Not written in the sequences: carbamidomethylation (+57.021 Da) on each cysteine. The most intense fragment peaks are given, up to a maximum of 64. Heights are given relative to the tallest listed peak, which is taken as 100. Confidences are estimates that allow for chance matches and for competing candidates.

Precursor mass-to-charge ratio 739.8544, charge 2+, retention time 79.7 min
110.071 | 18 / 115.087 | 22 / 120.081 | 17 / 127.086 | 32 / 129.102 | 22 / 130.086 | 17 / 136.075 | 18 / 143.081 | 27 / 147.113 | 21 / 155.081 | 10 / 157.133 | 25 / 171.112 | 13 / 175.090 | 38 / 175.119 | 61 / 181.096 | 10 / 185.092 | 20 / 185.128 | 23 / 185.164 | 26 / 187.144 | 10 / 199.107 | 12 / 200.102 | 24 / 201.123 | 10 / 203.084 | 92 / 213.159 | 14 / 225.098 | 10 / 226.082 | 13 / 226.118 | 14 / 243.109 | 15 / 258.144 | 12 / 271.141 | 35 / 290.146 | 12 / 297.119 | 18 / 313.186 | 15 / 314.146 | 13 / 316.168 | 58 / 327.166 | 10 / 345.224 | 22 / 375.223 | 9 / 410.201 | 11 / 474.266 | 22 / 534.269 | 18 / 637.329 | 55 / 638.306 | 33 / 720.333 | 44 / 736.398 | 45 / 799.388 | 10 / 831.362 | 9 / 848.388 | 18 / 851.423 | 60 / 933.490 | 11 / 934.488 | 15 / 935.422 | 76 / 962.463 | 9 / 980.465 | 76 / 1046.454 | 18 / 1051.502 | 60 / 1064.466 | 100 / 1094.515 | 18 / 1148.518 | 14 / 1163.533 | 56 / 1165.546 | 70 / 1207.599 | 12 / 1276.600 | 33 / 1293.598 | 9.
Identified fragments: 175.119 (y1); 290.146 (y2); 534.269 (y4); 720.333 (y6); 848.388 (y7); 935.422 (y8); 1064.466 (y9); 1163.533 (y10); 203.084 (b2); 316.168 (b3); 831.362 (y7-NH3); 1046.454 (y9-H2O); 175.090 (a2)
Potential peptides:
- AMLVESQGEMIDR, 99%
Modifications: none; Calculated monoisotopic mass: 1477.6905 Da; Backbone bonds with an ion: 9 of 12; Cleavage: one end was not made by the enzyme; Order not fixed by the main ion series: A1-M2, G8-E9, M10-I11

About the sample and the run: The sample comes from Mus musculus. Experimental condition: genotype: wild type. The proteins had been digested by trypsin. MS instrument: Q Exactive Plus | fragmentation: HCD.